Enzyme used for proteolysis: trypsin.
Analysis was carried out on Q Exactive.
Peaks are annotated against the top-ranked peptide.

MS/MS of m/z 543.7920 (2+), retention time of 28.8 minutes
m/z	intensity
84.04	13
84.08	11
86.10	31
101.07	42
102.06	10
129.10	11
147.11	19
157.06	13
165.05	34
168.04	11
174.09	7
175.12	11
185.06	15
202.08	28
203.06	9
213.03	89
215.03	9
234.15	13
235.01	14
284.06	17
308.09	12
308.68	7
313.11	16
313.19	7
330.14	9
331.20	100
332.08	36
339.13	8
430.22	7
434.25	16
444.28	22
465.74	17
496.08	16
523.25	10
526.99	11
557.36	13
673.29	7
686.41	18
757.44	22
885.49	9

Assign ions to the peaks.
y1 +K 147.11
y2 +S 234.15
y3 +P 331.20
y4 +L 444.28
y5 +L 557.36
y6 +E 686.41
y7 +A 757.44
y8 +Q 885.49
b2 +SN 202.08
b3 +Q 330.14
y1-H2O 129.10
y3-H2O 313.19
y8-H2O++ 434.25
b2-NH3 185.06
b3-NH3 313.11
a2 174.09
immonium E-H2O 84.04
immonium K-NH3 84.08
immonium L/I 86.10
immonium Q 101.07
immonium E 102.06

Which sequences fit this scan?
1) SNQAELLPSK (confident, 99%)